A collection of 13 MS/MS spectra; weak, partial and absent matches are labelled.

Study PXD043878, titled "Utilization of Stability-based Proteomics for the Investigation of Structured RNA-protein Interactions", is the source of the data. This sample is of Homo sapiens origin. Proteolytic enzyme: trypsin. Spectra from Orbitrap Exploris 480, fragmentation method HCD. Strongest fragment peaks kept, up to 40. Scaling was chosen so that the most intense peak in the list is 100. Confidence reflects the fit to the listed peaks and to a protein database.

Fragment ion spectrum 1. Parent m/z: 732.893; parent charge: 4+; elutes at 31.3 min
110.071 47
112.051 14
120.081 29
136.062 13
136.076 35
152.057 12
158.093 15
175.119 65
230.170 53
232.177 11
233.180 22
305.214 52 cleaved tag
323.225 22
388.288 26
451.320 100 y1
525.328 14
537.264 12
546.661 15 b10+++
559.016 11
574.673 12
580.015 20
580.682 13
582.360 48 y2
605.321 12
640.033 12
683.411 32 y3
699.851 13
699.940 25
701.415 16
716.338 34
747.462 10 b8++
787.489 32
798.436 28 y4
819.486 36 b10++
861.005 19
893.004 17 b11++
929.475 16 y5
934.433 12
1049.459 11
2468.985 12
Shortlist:
1. (+304.21)-K(+304.21)GRPM(+15.99)VISSGM(+15.99)QSMDTMK(+304.21) 0.90
Cleavages seen: 8 of 17

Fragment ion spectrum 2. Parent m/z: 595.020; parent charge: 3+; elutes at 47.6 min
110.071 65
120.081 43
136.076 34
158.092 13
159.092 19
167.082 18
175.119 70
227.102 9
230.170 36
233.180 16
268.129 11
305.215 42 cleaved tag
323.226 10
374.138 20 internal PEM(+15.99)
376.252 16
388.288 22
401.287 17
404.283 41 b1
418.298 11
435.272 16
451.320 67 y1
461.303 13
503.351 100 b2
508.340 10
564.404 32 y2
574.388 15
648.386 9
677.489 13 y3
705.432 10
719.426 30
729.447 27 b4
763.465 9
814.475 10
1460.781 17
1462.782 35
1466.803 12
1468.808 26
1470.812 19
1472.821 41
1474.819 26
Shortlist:
1. (+304.21)-VVPEM(+15.99)TEILK(+304.21) 0.90
Cleavages seen: 6 of 9

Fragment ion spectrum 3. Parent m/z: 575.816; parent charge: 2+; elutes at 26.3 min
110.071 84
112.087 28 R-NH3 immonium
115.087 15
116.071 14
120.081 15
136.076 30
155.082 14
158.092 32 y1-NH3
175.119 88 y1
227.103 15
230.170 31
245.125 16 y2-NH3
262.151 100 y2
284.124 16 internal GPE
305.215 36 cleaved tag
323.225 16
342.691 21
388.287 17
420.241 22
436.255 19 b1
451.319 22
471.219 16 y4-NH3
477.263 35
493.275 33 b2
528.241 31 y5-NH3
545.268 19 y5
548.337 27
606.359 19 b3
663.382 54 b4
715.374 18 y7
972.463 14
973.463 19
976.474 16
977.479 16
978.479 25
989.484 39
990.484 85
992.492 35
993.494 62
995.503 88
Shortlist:
1. (+304.21)-MGLGPESR 0.99
Cleavages seen: 6 of 7

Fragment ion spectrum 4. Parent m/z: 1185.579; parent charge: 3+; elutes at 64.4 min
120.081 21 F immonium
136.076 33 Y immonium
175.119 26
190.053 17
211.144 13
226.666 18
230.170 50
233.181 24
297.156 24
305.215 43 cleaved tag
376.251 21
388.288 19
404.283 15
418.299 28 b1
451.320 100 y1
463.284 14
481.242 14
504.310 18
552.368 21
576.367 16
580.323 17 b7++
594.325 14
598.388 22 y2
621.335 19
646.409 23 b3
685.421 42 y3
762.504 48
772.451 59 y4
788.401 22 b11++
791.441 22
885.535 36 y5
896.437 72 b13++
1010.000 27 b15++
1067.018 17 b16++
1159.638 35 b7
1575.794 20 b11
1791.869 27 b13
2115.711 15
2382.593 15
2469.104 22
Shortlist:
1. (+304.21)-LLDRNQDATEDTDVQNMNEYLSSFK(+304.21) 0.90
Cleavages seen: 12 of 24

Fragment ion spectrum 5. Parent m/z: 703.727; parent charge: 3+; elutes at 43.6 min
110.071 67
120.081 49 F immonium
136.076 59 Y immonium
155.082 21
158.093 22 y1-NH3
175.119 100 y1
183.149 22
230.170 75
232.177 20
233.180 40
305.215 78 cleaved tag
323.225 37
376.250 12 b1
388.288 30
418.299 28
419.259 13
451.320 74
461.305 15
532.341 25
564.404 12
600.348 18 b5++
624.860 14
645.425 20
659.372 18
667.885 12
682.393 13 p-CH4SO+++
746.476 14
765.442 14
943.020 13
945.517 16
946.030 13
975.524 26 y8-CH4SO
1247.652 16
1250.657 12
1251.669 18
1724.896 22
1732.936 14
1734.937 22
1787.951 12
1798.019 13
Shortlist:
1. (+304.21)-AFK(+304.21)DEYM(+15.99)VNLVR 0.90
Cleavages seen: 3 of 11

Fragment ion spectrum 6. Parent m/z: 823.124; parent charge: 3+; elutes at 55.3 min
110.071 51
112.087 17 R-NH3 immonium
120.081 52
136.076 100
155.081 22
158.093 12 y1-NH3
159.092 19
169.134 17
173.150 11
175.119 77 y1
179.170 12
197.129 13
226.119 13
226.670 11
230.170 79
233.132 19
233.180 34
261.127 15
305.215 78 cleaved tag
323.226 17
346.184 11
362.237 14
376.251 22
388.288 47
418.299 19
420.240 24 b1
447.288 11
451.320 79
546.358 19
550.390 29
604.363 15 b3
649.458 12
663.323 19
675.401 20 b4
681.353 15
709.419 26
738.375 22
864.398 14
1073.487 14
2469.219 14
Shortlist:
1. (+304.21)-DLAALGDK(+304.21)VNSLGETAER 0.60
2. none of these 0.40

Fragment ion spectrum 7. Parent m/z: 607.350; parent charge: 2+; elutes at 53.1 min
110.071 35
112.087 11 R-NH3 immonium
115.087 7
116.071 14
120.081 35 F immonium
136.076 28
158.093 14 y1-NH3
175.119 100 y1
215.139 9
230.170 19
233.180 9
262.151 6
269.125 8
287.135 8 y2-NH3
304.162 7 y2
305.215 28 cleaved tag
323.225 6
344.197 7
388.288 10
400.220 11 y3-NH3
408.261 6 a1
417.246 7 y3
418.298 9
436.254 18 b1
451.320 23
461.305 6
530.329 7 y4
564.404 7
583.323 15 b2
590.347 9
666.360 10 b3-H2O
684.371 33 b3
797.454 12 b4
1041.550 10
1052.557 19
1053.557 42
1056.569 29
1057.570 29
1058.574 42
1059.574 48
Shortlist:
1. (+304.21)-MFTILER 0.99
Cleavages seen: 6 of 6

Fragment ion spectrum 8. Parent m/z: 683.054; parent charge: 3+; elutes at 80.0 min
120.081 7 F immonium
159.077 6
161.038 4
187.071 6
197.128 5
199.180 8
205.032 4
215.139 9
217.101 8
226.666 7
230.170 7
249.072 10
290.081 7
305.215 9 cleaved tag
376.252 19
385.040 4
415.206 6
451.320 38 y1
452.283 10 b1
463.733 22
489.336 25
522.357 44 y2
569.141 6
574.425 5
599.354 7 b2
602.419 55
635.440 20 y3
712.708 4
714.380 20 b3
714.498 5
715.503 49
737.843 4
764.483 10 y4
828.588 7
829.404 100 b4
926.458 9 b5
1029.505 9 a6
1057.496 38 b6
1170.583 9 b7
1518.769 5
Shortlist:
1. (+304.21)-FFDDPMLLELAK(+304.21) 0.99
Cleavages seen: 11 of 11

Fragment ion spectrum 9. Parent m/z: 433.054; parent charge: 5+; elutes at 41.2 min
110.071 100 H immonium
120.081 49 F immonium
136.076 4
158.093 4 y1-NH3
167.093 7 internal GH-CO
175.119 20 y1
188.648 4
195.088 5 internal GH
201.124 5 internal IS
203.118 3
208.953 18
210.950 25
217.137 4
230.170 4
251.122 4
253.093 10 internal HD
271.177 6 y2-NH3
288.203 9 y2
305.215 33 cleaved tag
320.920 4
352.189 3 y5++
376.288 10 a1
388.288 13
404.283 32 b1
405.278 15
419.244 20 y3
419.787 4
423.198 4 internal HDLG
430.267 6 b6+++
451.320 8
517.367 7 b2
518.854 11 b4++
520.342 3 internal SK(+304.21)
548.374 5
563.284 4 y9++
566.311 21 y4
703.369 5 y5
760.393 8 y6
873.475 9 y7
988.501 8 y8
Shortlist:
1. (+304.21)-VISK(+304.21)HDLGHFMLR 0.99
Cleavages seen: 11 of 12

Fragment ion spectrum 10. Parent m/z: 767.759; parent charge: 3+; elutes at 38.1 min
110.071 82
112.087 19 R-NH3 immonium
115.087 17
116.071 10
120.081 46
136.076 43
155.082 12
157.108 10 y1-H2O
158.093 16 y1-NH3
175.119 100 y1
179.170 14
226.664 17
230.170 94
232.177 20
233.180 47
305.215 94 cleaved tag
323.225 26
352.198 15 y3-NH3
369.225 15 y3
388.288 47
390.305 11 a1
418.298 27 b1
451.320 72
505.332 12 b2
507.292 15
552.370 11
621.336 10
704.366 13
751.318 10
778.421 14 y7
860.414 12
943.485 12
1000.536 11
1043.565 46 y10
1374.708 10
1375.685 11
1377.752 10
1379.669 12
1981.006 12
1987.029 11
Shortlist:
1. (+304.21)-ISCMSK(+304.21)PPAPNPTPPR 0.90
Cleavages seen: 6 of 15

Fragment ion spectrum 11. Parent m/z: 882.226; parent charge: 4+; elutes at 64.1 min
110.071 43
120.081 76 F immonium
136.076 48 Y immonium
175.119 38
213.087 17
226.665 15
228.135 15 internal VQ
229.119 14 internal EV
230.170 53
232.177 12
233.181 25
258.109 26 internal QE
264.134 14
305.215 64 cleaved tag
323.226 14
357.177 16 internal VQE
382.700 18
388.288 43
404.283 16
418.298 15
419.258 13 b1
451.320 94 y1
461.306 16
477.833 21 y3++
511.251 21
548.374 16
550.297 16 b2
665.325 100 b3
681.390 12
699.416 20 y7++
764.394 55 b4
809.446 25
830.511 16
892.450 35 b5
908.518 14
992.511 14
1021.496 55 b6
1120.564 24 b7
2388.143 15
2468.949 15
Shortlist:
1. (+304.21)-NMDVQEVQYTFDLQLAQEDAK(+304.21)K(+304.21) 0.90
Cleavages seen: 10 of 21

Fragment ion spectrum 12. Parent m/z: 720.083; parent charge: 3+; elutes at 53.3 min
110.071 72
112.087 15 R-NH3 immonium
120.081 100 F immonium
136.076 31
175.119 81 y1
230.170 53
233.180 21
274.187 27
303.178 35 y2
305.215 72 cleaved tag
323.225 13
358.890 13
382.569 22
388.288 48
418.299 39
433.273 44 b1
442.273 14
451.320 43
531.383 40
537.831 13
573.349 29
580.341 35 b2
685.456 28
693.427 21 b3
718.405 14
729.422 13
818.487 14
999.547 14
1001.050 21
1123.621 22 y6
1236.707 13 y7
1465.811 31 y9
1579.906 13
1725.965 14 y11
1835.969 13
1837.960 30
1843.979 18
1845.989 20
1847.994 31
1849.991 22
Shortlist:
1. (+304.21)-QFLTQLMQK(+304.21)EQR 0.99
Cleavages seen: 7 of 11

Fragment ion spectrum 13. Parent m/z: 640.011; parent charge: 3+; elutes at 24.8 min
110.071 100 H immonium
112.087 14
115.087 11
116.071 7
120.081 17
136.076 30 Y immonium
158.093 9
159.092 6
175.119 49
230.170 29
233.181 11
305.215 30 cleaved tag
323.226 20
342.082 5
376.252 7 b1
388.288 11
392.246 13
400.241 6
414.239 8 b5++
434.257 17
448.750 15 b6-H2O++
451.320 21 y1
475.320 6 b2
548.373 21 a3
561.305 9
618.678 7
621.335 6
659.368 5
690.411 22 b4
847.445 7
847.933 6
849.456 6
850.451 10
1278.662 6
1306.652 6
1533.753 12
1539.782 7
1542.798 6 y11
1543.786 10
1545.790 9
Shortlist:
1. (+304.21)-AVTNHSVYCSTK(+304.21) 0.90
Cleavages seen: 5 of 11